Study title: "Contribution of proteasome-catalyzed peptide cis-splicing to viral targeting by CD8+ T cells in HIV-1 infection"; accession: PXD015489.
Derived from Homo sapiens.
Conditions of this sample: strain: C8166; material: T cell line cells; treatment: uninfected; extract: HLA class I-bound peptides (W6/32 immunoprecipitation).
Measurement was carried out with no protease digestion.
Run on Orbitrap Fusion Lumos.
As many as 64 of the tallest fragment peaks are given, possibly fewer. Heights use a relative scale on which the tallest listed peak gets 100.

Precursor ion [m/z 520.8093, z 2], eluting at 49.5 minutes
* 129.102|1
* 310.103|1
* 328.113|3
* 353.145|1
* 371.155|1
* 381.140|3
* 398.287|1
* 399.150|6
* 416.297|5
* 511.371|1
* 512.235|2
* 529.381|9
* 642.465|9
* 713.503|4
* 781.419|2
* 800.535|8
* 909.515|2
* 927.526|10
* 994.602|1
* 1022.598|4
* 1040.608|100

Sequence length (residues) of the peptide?
Residues: 9.

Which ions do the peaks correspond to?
[(416.30, "y3"), (529.38, "y4"), (642.47, "y5"), (713.50, "y6"), (800.54, "y7"), (328.11, "b3"), (399.15, "b4"), (512.24, "b5"), (781.42, "b7"), (909.52, "b8"), (398.29, "y3-H2O"), (511.37, "y4-H2O"), (310.10, "b3-H2O"), (381.14, "b4-H2O"), (371.16, "a4"), (1040.61, "p")]

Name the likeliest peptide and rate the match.
1) (pyro)-QESALIRKL: 0.99